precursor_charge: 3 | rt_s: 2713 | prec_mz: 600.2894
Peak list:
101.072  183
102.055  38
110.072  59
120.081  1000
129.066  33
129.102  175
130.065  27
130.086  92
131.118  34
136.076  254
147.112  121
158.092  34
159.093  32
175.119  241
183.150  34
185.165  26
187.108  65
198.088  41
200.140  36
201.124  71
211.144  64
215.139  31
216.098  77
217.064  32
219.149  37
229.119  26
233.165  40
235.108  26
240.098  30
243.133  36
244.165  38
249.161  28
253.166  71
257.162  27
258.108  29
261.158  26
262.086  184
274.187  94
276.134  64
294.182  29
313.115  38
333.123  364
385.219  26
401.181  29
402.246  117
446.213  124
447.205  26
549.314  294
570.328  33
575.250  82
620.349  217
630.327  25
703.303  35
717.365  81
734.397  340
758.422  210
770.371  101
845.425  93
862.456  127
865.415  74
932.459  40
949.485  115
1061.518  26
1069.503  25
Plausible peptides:
1) M(ox)NALEQFSQNAFQVR [99%]
Mods: oxidation on M1
Calculated monoisotopic mass: 1797.8468 Da
Error: -0.2 ppm
Intensity explained: 66%
Source protein: EF-hand calcium-binding domain-containing protein 5 (EFCAB5, A4FU69)
Organism: Homo sapiens
Assignments: 101.07 (Q immonium) | 102.06 (E immonium) | 120.08 (F immonium) | 158.09 (y1-NH3) | 175.12 (y1) | 198.09 (b2-CH4SO) | 215.14 (internal-LE-CO) | 216.10 (internal-SQ) | 235.11 (internal-FS) | 240.10 (internal-EQ-H2O) | 243.13 (internal-LE) | 257.16 (y2-NH3) | 258.11 (internal-EQ) | 262.09 (b2) | 274.19 (y2) | 276.13 (internal-QF) | 333.12 (b3) | 385.22 (y3-NH3) | 401.18 (internal-SQNA) | 402.25 (y3) | 549.31 (y4) | 575.25 (b5) | 620.35 (y5) | 703.30 (b6) | 717.37 (y6-NH3) | 734.40 (y6) | 845.43 (y7-NH3) | 862.46 (y7) | 932.46 (y8-NH3) | 949.49 (y8)

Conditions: The sample was taken from Homo sapiens. Recorded for this sample: material: ejaculated spermatozoa. Digestion of the proteins employed trypsin. Method used for fragmentation: HCD.